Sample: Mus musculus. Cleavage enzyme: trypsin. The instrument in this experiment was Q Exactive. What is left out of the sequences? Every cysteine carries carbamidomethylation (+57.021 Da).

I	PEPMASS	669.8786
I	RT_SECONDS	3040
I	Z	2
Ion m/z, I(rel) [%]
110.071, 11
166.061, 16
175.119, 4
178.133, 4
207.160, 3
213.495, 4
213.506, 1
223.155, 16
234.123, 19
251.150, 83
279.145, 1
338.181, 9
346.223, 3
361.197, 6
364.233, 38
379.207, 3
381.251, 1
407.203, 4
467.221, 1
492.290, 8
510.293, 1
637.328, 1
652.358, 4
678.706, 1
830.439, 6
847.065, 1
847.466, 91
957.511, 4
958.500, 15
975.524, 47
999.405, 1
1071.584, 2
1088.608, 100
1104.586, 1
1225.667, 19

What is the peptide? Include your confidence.
- LHLQPIK(ac)EYR (99%)

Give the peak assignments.
m/z 110.071: imm H
m/z 175.119: y1
m/z 223.155: a2
m/z 251.150: b2
m/z 338.181: y2
m/z 346.223: b3-18
m/z 364.233: b3
m/z 379.207: int(HLQ)
m/z 381.251: int(PIK(ac))
m/z 467.221: y3
m/z 492.290: b4
m/z 510.293: int(PIK(ac)E)
m/z 637.328: y4
m/z 830.439: y6-17
m/z 847.466: y6
m/z 957.511: y7-18
m/z 958.500: y7-17
m/z 975.524: y7
m/z 1071.584: y8-17
m/z 1088.608: y8
m/z 1225.667: y9

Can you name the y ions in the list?
y1, y2, y3, y4, y6, y7, y8 and y9.

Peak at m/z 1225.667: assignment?
The identity of the m/z 1225.667 peak is y9: the last 9 residues (HLQPIKEYR), charge 1+.

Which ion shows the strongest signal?
The ion observed at m/z 1088.608 is y8. It represents the last 8 residues (LQPIKEYR), charge 1+.